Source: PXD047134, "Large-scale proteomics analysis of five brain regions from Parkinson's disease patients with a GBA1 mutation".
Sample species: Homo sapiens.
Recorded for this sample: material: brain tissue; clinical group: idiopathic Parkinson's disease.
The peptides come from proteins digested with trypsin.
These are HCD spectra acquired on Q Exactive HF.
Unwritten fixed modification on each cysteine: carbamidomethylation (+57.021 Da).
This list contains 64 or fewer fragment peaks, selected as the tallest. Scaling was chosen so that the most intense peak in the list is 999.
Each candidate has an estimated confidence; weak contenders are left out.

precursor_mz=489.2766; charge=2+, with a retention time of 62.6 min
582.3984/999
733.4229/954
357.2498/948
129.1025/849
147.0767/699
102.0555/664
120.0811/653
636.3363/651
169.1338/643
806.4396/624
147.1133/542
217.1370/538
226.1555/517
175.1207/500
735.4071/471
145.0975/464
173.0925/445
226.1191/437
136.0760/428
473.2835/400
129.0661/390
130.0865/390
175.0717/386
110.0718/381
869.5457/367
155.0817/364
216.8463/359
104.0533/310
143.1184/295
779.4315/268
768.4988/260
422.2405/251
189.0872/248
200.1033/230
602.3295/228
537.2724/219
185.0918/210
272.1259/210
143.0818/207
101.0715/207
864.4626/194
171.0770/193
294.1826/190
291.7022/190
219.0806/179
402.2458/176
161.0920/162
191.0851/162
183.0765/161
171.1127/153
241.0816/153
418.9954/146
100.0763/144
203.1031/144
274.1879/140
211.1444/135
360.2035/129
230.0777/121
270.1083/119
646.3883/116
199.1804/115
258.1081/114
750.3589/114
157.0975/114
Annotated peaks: 104.0533 imm M; 175.1207 y1; 217.1370 a2; 274.1879 y2; 646.3883 y6; 733.4229 y7; 864.4626 y8
Best hit: LMSSSVVVR
Posterior probability: 90%
Mass error: +1.1 ppm | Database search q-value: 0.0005 | Protein match: Bridge-like lipid transfer protein family member 3B (BLTP3B, A0JNW5) | Location: 453-461 | Order not shown by the fragments: S4-V7
Probable second peptide in the scan: ATAVVDGAFK [z=2] - 147.1133 y1; 173.0925 b2; 294.1826 y2; 422.2405 y4; 636.3363 y6; 735.4071 y7; 806.4396 y8